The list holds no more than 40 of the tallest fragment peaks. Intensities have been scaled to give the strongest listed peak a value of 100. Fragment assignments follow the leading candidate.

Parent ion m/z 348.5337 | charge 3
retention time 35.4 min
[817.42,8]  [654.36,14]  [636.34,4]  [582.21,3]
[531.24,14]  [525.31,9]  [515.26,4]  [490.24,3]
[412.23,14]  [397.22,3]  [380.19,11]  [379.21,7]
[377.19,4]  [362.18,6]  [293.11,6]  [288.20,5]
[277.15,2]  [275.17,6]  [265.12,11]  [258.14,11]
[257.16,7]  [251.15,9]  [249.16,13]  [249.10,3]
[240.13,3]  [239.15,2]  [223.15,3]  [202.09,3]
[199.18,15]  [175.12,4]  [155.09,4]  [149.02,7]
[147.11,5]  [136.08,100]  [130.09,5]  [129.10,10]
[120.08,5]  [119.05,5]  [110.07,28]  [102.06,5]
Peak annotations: y1 +K 147.11 | y2 +Q 275.17 | y3 +H 412.23 | y4 +L 525.31 | y5 +E 654.36 | y6 +Y 817.42 | y1-H2O 129.10 | y1-NH3 130.09 | y2-H2O 257.16 | y2-NH3 258.14 | y5-H2O 636.34 | a2 199.18 | int(LH-CO) 223.15 | int(LY-CO) 249.16 | int(LH) 251.15 | int(YE-CO) 265.12 | int(LY) 277.15 | int(YE) 293.11 | int(ELH-H2O) 362.18 | int(LHQ) 379.21 | int(ELH) 380.19 | immonium E 102.06 | immonium H 110.07 | immonium Y 136.08
Peptide: LLYELHQK - 99%
Modified residues: none | Elemental formula: C49H78N12O13 | Calculated monoisotopic mass: 1042.5811 Da | Share of listed intensity explained: 81% | Cleavages seen: 6 of 7 | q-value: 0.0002 | Protein match: AMP-dependent synthetase/ligase domain-containing protein (HMPREF9195_01457, A0AA87NRE3) | Location: 259-266 | Stretches of unproven order: none

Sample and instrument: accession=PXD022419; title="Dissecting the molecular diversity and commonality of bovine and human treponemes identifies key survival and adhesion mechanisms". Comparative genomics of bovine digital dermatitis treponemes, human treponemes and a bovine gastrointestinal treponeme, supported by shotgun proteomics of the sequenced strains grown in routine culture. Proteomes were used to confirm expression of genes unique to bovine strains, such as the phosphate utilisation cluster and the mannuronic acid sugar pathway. Recorded for this sample: material: cell pellet. Digestion enzyme: trypsin. Instrument: Q Exactive.